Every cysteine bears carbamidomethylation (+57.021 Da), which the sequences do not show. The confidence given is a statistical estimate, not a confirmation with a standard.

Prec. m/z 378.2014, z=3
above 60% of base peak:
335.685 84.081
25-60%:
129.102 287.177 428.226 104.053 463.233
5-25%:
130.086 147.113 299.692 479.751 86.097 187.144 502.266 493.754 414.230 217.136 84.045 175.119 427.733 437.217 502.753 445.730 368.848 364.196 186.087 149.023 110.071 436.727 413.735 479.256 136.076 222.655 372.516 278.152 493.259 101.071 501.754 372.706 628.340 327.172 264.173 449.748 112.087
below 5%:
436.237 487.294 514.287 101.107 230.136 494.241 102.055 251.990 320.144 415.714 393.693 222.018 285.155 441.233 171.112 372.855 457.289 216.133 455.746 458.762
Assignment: LRREN[Deamidated]GQMK 0.95
PTMs: deamidation on N5; Share of listed intensity explained: 53%; Bonds covered: 4 of 8; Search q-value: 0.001
Assigned peaks:
84.045 → immonium E-H2O
84.081 → immonium K-NH3
86.097 → immonium L/I
101.071 → immonium Q
101.107 → immonium K
102.055 → immonium E
104.053 → immonium M
112.087 → immonium R-NH3
129.102 → y1-H2O
130.086 → y1-NH3
147.113 → y1
278.152 → y2
327.172 → b5-NH3++
335.685 → b5++
364.196 → b6++
428.226 → b7++
463.233 → y4

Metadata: Organisms in this study: Homo sapiens and Mus musculus. Proteolysis: trypsin. Acquisition was done on Q Exactive.